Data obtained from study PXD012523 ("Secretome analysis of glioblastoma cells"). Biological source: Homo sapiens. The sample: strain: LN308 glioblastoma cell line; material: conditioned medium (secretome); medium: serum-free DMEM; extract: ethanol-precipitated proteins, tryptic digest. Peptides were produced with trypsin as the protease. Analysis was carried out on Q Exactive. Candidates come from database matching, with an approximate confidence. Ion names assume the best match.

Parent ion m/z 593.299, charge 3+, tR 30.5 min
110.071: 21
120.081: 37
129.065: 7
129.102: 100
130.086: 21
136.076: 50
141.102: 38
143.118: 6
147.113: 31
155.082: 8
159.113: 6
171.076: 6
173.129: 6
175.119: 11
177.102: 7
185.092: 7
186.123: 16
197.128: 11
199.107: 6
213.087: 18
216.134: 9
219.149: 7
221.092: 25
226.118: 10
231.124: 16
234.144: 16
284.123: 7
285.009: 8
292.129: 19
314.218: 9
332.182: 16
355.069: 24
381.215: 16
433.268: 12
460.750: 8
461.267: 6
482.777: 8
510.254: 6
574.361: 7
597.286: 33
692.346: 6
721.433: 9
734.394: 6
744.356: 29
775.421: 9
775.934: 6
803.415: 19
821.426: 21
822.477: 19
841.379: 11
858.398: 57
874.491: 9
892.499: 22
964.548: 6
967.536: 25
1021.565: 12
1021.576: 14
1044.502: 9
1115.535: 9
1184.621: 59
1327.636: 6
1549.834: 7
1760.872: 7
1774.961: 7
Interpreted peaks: {"129.102": "y1-H2O", "858.398": "y7", "120.081": "imm. F", "597.286": "y5", "147.113": "y1", "744.356": "y6", "821.426": "b7", "110.071": "imm. H", "130.086": "y1-NH3", "803.415": "b7-H2O", "381.215": "y3", "332.182": "b5(2+)", "234.144": "y2", "186.123": "b1", "433.268": "b3-H2O", "841.379": "y7-NH3", "1044.502": "y9", "314.218": "b2", "1115.535": "y10", "216.134": "y2-H2O", "460.750": "b8(2+)", "284.123": "internal-PDA", "734.394": "b6", "510.254": "y4"}
Assignment: (+57.02)-KKHPDASVNFSEFSK
Confidence in the match: 0.65
Close rivals: K(+57.02)KHPDASVNFSEFSK (confidence 0.05)
Observed mass: 1776.875 Da